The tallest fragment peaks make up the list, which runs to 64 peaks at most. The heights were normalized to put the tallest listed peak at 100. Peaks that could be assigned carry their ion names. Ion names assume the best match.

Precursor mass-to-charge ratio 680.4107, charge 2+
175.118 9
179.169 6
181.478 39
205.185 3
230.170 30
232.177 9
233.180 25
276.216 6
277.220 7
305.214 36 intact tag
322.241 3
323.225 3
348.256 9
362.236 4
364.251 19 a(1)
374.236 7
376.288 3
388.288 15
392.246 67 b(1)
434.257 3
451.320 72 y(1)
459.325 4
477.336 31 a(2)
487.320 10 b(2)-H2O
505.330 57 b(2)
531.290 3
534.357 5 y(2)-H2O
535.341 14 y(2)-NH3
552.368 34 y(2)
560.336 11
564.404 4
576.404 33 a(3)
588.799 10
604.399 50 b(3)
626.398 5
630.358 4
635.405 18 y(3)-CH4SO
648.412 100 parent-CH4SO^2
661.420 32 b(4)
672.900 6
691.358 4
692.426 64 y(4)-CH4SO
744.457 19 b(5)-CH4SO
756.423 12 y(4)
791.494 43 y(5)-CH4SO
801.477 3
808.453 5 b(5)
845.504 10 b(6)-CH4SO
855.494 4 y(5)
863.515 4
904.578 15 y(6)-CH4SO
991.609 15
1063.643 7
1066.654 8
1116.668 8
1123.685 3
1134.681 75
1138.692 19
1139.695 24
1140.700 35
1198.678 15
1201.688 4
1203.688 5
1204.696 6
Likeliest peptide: [TMTpro]-SIVGM[Oxidation]TK[TMTpro]
How sure: very strong, 99%
Modifications: a TMTpro tag on the N-terminus, oxidation on M5 and a TMTpro tag on K7; Elemental formula: C47[13C]14H108N10[15N]4O17S; Theoretical neutral mass: 1358.8089 Da; Share of listed intensity explained: 62%; Precursor neutral mass: 1358.807 Da; Residues the ladder does not order: none

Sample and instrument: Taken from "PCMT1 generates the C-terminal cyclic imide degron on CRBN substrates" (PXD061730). Organisms in this study: Homo sapiens and Mus musculus. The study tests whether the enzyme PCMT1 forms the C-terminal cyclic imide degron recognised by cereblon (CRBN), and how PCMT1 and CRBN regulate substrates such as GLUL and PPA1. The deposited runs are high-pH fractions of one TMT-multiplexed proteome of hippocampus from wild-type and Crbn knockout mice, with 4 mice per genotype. The sample: run type: fraction series; material: hippocampus; tmt channels: wild type and Crbn knockout mice (4 each); fraction: 4. For digestion, trypsin was used. MS instrument: Orbitrap Eclipse | fragmentation: HCD.